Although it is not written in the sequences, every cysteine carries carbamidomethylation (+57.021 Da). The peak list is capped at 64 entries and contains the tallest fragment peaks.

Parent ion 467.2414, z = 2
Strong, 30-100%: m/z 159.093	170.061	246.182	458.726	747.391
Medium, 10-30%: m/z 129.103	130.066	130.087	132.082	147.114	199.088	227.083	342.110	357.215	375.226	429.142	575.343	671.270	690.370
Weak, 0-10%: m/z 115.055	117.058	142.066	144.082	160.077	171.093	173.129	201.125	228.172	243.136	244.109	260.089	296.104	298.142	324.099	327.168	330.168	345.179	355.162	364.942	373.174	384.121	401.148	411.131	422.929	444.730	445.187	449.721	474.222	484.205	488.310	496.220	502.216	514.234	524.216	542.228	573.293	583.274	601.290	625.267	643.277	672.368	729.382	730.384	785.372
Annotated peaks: imm. W = 159.09, y7+ = 747.39, precursor-NH3++ = 458.73, y2+ = 246.18, y1+ = 147.11, y5+ = 575.34, y6+ = 690.37, y1-H2O+ = 129.10, y3-H2O+ = 357.22, y3+ = 375.23, y1-NH3+ = 130.09, y4+ = 488.31, internal-SI = 201.13, internal-SIE = 330.17, y2-H2O+ = 228.17, internal-SI-CO = 173.13, internal-IE = 243.14, y7-H2O+ = 729.38, b2+ = 244.11, internal-GDS = 260.09, internal-GDSI = 373.17
Proposed peptide: WGDSIEVK
Reliability: 99%
Mods: none
Calculated monoisotopic mass: 932.4603 Da
Share of listed intensity explained: 54%
Bonds covered: 7 of 7
Protein: Methionine aminopeptidase 1D, mitochondrial (METAP1D, Q6UB28)
Precursor neutral mass: 932.468 Da
Order not fixed by the main ion series: none

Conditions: Organism of origin: Homo sapiens. Precursors were fragmented using HCD.